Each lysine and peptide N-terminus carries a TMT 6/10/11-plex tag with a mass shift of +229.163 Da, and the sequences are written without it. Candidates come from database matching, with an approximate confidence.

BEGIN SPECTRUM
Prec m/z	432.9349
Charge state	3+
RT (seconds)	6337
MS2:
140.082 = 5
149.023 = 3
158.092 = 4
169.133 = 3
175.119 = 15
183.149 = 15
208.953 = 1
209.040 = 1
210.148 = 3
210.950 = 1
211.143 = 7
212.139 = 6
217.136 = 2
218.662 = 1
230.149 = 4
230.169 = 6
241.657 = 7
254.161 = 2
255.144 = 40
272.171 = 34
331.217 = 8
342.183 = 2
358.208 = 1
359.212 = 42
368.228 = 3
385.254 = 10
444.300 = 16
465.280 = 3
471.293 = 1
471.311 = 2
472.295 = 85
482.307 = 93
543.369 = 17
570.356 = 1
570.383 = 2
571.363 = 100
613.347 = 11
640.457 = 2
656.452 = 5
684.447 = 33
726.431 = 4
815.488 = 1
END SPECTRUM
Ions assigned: y(1)-NH3 (158.092); y(1) (175.119); PL-CO internal (183.149); PL internal (211.143); cleaved tag (230.169); y(4)²⁺ (241.657); y(2)-H2O (254.161); y(2)-NH3 (255.144); y(2) (272.171); a(1) (331.217); LMP internal (342.183); b(1) (359.212); y(3)-NH3 (368.228); y(3) (385.254); a(2) (444.300); y(4)-NH3 (465.280); b(2) (472.295); y(4) (482.307); a(3) (543.369); b(3) (571.363); y(5) (613.347); a(4) (656.452); b(4) (684.447); y(6) (726.431); b(5) (815.488)
Best match: ELVLMPLPR [99%]
Mods: only the fixed ones
Chemical formula: C57[13C]4H106N13[15N]O14S
Cleavages seen: 8 of 8
Order not fixed by the main ion series: none

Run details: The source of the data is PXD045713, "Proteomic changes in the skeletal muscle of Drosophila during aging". The sample comes from Drosophila melanogaster. Sample conditions: run type: fraction series; strain: w1118; material: thorax (skeletal muscle), male; mixed conditions: age 1 week and 8 weeks; fraction: 3. Proteins were digested with trypsin. Spectra were recorded on Orbitrap Fusion using HCD fragmentation.